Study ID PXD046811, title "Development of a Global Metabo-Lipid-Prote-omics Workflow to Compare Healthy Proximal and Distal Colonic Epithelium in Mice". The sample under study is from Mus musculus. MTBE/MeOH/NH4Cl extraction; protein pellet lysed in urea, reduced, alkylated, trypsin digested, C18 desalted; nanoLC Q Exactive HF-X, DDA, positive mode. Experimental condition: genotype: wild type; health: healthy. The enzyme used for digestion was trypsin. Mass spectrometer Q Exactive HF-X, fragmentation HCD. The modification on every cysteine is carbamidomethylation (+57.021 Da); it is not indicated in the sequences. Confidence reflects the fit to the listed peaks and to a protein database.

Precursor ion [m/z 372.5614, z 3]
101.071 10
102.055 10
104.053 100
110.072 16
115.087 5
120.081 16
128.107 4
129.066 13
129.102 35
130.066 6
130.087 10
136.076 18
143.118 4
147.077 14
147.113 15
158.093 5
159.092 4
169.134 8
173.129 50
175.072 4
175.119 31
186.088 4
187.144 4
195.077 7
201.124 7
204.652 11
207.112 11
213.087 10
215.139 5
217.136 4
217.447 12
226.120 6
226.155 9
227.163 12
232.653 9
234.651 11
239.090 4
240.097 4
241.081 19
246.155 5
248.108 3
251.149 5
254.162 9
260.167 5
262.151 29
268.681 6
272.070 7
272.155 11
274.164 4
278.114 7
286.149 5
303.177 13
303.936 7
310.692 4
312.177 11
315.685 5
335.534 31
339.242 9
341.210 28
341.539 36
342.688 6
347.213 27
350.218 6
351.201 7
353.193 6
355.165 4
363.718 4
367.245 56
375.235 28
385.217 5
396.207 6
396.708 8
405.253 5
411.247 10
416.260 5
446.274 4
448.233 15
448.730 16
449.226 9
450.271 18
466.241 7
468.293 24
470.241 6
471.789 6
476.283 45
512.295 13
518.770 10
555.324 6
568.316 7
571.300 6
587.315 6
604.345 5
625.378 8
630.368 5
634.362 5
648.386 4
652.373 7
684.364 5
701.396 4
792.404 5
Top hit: RPLPPSPPVR (99%)
PTMs: none
Elemental formula: C51H86N16O12
Matched intensity: 15%
Cleavages seen: 6 of 9
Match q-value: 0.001
Source protein: Gamma-interferon-inducible lysosomal thiol reductase (Ifi30, Q9ESY9)
Protein positions: 51-60
Precursor neutral mass: 1114.662 Da
Termini: one end was not made by the enzyme
Order not shown by the fragments: R1-P2, P7-V9
Annotated peaks: 158.093 [y1-NH3] | 175.119 [y1] | 232.653 [b4 2+] | 234.651 [y4 2+] | 254.162 [b2] | 315.685 [b6-H2O 2+] | 350.218 [b3-NH3] | 367.245 [b3] | 468.293 [y4] | 555.324 [y5] | 630.368 [b6-H2O] | 634.362 [y6-H2O] | 648.386 [b6] | 652.373 [y6]